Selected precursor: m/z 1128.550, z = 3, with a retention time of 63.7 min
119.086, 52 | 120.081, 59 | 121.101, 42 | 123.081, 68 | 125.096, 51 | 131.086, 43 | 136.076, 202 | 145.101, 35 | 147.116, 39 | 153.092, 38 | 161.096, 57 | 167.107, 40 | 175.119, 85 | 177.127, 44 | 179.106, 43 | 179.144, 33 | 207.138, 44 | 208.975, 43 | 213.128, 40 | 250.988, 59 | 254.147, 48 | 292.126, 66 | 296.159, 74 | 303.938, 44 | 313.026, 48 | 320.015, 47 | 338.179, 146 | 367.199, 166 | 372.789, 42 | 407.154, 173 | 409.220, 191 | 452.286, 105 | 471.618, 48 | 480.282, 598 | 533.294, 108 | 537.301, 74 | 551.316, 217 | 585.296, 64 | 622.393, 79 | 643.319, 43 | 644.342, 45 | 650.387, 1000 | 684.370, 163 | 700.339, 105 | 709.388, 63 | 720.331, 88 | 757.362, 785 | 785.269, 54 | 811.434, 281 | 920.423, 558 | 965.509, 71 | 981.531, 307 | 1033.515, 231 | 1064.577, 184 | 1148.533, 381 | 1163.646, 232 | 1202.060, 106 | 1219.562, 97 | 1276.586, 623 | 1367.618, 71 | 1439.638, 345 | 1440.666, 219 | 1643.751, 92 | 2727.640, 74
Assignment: AVPPTAIPAYPGVVYQ(deam)DGFYGADLYGGYAAYR
Assignment confidence: 75%
Also possible: AVPPTAIPAYPGVVYQDGFYGADLYGGYAAYR isolated at M+1, 20%
Source protein: RNA binding protein fox-1 homolog 2 (RBFOX2, O43251)
Location: 298-329
Species: Homo sapiens
Assignments, taking the likeliest candidate: 120.08 [immonium F]; 136.08 [immonium Y]; 175.12 [y1]; 254.15 [PGV internal]; 292.13 [YGA internal]; 296.16 [PPT internal]; 338.18 [y2]; 367.20 [PPTA internal]; 407.15 [YGAD internal]; 409.22 [y3]; 480.28 [PPTAI internal]; 537.30 [b6]; 551.32 [PTAIPA internal]; 622.39 [a7]; 643.32 [y5]; 650.39 [b7]; 700.34 [y6]; 720.33 [y13^2]; 757.36 [y7]; 920.42 [y8]; 981.53 [b10]; 1033.52 [y9]; 1148.53 [y10]; 1202.06 [y22^2]; 1219.56 [y11]; 1276.59 [y12]; 1367.62 [y25^2]; 1439.64 [y13]; 1643.75 [y15]

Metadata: Taxonomy: Homo sapiens. Protein cleavage by trypsin. The technique used to fragment the peptides was HCD.